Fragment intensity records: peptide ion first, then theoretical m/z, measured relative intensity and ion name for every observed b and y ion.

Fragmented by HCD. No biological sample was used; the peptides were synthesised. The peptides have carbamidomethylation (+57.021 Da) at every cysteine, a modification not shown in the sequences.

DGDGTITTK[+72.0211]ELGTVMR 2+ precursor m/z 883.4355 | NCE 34
m/z: 173.056; Int: 5 [b2]
m/z: 175.119; Int: 25 [y1]
m/z: 288.083; Int: 2 [b3]
m/z: 306.159; Int: 6 [y2]
m/z: 345.104; Int: 2 [b4]
m/z: 405.228; Int: 5 [y3]
m/z: 446.152; Int: 7 [b5]
m/z: 506.276; Int: 4 [y4]
m/z: 553.797; Int: 3 [y9^2]
m/z: 563.297; Int: 25 [y5]
m/z: 676.381; Int: 21 [y6]
m/z: 805.424; Int: 27 [y7]
m/z: 1005.540; Int: 25 [y8]
m/z: 1106.587; Int: 39 [y9]
m/z: 1207.635; Int: 100 [y10]
m/z: 1320.719; Int: 26 [y11]
m/z: 1421.767; Int: 6 [y12]

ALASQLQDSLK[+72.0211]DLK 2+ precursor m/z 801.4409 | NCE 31
m/z: 147.113; Int: 29 [y1]
m/z: 185.128; Int: 100 [b2]
m/z: 256.166; Int: 48 [b3]
m/z: 260.197; Int: 18 [y2]
m/z: 343.198; Int: 25 [b4]
m/z: 375.224; Int: 32 [y3]
m/z: 471.256; Int: 12 [b5]
m/z: 509.774; Int: 1 [y8^2]
m/z: 566.316; Int: 10 [y9^2]
m/z: 575.340; Int: 22 [y4]
m/z: 584.340; Int: 11 [b6]
m/z: 671.846; Int: 1 [b12^2]
m/z: 673.862; Int: 2 [y11^2]
m/z: 688.424; Int: 12 [y5]
m/z: 712.399; Int: 5 [b7]
m/z: 728.388; Int: 1 [b13^2]
m/z: 765.922; Int: 2 [y13^2]
m/z: 775.456; Int: 18 [y6]
m/z: 827.426; Int: 1 [b8]
m/z: 890.483; Int: 44 [y7]
m/z: 914.458; Int: 3 [b9]
m/z: 1018.542; Int: 47 [y8]
m/z: 1027.542; Int: 3 [b10]
m/z: 1131.626; Int: 41 [y9]
m/z: 1227.658; Int: 2 [b11]
m/z: 1259.684; Int: 12 [y10]
m/z: 1346.716; Int: 13 [y11]
m/z: 1417.753; Int: 16 [y12]

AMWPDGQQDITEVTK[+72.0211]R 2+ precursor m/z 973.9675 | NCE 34
m/z: 175.119; Int: 62 [y1]
m/z: 203.085; Int: 15 [b2]
m/z: 375.235; Int: 17 [y2]
m/z: 389.164; Int: 6 [b3]
m/z: 476.283; Int: 48 [y3]
m/z: 486.217; Int: 10 [b4]
m/z: 575.351; Int: 45 [y4]
m/z: 704.394; Int: 31 [y5]
m/z: 779.889; Int: 40 [y13^2]
m/z: 805.441; Int: 100 [y6]
m/z: 872.929; Int: 12 [y14^2]
m/z: 918.525; Int: 69 [y7]
m/z: 1033.552; Int: 68 [y8]
m/z: 1161.611; Int: 70 [y9]
m/z: 1289.670; Int: 13 [y10]
m/z: 1346.691; Int: 75 [y11]
m/z: 1461.718; Int: 36 [y12]
m/z: 1558.771; Int: 97 [y13]

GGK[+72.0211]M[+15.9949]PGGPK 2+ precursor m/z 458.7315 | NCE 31
m/z: 115.050; Int: 7 [b2]
m/z: 147.113; Int: 5 [y1]
m/z: 228.134; Int: 1 [y5^2]
m/z: 244.166; Int: 11 [y2]
m/z: 301.187; Int: 6 [y3]
m/z: 315.166; Int: 57 [b3]
m/z: 337.152; Int: 1 [b7^2]
m/z: 358.208; Int: 8 [y4]
m/z: 401.710; Int: 12 [y7^2]
m/z: 430.221; Int: 6 [y8^2]
m/z: 455.261; Int: 100 [y5]
m/z: 462.202; Int: 6 [b4]
m/z: 559.254; Int: 2 [b5]
m/z: 602.297; Int: 39 [y6]
m/z: 673.297; Int: 1 [b7]
m/z: 802.413; Int: 6 [y7]
m/z: 859.434; Int: 1 [y8]

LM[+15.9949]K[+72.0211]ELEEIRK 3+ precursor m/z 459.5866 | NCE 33
m/z: 147.113; Int: 51 [y1]
m/z: 208.653; Int: 5 [y3^2]
m/z: 231.125; Int: 3 [b3^2]
m/z: 261.127; Int: 13 [b2]
m/z: 273.174; Int: 9 [y4^2]
m/z: 295.646; Int: 6 [b4^2]
m/z: 303.214; Int: 23 [y2]
m/z: 394.237; Int: 8 [y6^2]
m/z: 416.298; Int: 73 [y3]
m/z: 458.759; Int: 9 [y7^2]
m/z: 461.243; Int: 48 [b3]
m/z: 545.341; Int: 100 [y4]
m/z: 558.817; Int: 36 [y8^2]
m/z: 590.285; Int: 62 [b4]
m/z: 632.334; Int: 31 [y9^2]
m/z: 674.383; Int: 97 [y5]
m/z: 703.370; Int: 7 [b5]
m/z: 787.467; Int: 71 [y6]
m/z: 916.510; Int: 54 [y7]
m/z: 1116.626; Int: 5 [y8]

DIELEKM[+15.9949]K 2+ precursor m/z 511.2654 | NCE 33
m/z: 147.113; Int: 40 [y1]
m/z: 229.118; Int: 7 [b2]
m/z: 294.148; Int: 13 [y2]
m/z: 358.161; Int: 15 [b3]
m/z: 422.243; Int: 100 [y3]
m/z: 471.245; Int: 5 [b4]
m/z: 600.288; Int: 2 [b5]
m/z: 728.383; Int: 2 [b6]
m/z: 793.412; Int: 3 [y6]